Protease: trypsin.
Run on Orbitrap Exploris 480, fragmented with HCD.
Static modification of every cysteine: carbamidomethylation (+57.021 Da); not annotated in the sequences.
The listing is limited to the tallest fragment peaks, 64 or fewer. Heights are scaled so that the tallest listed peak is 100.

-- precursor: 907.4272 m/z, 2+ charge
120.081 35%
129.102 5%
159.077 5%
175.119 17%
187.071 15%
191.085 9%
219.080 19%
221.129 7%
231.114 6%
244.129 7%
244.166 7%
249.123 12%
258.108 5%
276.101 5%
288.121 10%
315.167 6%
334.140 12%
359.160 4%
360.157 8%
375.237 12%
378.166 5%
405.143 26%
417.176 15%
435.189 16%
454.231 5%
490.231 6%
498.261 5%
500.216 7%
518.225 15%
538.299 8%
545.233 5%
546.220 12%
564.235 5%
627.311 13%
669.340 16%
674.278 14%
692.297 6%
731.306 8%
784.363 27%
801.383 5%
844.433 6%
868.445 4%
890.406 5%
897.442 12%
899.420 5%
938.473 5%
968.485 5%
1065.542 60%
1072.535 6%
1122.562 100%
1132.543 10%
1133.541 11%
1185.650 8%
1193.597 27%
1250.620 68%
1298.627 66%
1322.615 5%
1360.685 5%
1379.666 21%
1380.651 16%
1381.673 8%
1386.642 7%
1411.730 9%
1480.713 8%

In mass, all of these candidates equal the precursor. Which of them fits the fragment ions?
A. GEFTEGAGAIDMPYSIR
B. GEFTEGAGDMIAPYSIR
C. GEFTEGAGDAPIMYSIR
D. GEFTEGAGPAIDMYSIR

Answer: D
Matched fragment ions of the b and y series: 14 for A, 14 for B, 15 for C and 17 for D.

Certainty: 99%
Peak assignments: 175.119 -> y(1)+ | 375.237 -> y(3)+ | 538.299 -> y(4)+ | 669.340 -> y(5)+ | 784.363 -> y(6)+ | 897.442 -> y(7)+ | 968.485 -> y(8)+ | 1065.542 -> y(9)+ | 1122.562 -> y(10)+ | 1193.597 -> y(11)+ | 1250.620 -> y(12)+ | 1379.666 -> y(13)+ | 1480.713 -> y(14)+ | 187.071 -> b(2)+ | 334.140 -> b(3)+ | 435.189 -> b(4)+ | 564.235 -> b(5)+ | 417.176 -> b(4)-H2O+ | 546.220 -> b(5)-H2O+ | 674.278 -> b(7)-H2O+ | 731.306 -> b(8)-H2O+ | 159.077 -> a(2)+ | 221.129 -> int FT-CO | 231.114 -> int FT-H2O | 249.123 -> int FT | 258.108 -> int EGA | 288.121 -> int TEG | 360.157 -> int IDM | 378.166 -> int EFT | 120.081 -> imm F